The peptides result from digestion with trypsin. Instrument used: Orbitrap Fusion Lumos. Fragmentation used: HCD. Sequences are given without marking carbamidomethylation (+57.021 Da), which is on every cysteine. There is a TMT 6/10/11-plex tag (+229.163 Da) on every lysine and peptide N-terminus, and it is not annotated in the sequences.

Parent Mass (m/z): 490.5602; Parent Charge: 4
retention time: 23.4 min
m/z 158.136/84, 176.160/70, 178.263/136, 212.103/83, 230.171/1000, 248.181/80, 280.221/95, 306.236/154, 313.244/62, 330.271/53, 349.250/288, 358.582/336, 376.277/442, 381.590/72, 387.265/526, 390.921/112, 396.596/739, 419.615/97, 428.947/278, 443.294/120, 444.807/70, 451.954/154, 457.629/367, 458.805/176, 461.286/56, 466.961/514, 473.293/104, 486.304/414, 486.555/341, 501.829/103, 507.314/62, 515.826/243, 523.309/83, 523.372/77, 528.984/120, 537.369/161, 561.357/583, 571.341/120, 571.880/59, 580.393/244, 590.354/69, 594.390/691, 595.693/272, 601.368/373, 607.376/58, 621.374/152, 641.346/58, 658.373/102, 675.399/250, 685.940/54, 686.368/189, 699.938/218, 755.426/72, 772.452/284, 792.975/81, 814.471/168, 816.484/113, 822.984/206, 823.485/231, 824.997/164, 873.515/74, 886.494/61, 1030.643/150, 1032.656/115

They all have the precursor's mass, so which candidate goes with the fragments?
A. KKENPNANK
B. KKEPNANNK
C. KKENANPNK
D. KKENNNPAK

Answer: A (KKENPNANK).

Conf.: 99%
What each peak is:
376.277,y1
561.357,y3
675.399,y4
772.452,y5
886.494,y6
537.369,b3^2+
358.582,b3^3+
594.390,b4^2+
396.596,b4^3+
428.947,b5^3+
699.938,b6^2+
466.961,b6^3+
473.293,y2-17
658.373,y4-17
755.426,y5-17
486.304,p-17^4+
212.103,int. NP
230.171,intact tag
486.555,p-17^4+ iso1